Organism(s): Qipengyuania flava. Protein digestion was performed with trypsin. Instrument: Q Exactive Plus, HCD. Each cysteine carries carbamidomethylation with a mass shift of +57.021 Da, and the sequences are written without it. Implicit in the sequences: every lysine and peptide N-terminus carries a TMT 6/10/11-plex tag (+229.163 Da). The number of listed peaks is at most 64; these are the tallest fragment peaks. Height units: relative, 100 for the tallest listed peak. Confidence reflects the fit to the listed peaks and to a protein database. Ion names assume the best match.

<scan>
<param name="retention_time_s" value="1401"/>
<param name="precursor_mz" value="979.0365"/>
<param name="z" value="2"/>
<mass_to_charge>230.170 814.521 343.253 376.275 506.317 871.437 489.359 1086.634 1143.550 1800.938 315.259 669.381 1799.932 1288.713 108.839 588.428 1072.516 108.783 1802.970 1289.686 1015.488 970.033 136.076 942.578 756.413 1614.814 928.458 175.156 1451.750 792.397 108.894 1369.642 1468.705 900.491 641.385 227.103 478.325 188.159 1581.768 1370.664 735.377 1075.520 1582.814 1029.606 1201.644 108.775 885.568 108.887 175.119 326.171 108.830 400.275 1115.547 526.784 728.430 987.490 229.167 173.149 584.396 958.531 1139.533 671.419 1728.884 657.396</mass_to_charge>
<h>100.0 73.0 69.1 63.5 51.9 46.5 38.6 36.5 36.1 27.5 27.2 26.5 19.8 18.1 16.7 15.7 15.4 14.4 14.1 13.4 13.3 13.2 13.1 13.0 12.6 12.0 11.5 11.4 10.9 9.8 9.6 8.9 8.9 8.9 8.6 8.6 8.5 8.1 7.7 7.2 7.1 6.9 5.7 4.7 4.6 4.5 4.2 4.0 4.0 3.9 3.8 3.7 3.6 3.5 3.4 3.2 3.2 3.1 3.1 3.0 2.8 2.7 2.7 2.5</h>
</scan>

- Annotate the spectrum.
  136.076 (immonium Y); 227.103 (internal PE); 230.170 (tag ion); 315.259 (a1); 326.171 (internal PEV); 343.253 (b1); 376.275 (y1); 478.325 (a2); 489.359 (y2); 506.317 (b2); 588.428 (y3); 641.385 (a3); 669.381 (b3); 756.413 (b4); 814.521 (y5); 871.437 (b5); 885.568 (y6); 928.458 (b6); 942.578 (y7); 970.033 (p-H2O++); 987.490 (a7); 1015.488 (b7); 1029.606 (y8); 1072.516 (b8); 1086.634 (y9); 1115.547 (a9); 1143.550 (b9); 1369.642 (b11); 1451.750 (y12); 1468.705 (b12); 1614.814 (y13)

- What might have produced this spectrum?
  LYYSDGSGAPEVLK - 0.99

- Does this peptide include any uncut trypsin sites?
  No site was missed.

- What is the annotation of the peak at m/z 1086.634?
  The ion y9 gives the peak at m/z 1086.634; it corresponds to the last 9 residues (GSGAPEVLK), charge 1+.

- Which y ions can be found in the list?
  y1, y2, y3, y5, y6, y7, y8, y9, y12 and y13.

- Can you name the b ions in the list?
  b1, b2, b3, b4, b5, b6, b7, b8, b9, b11 and b12.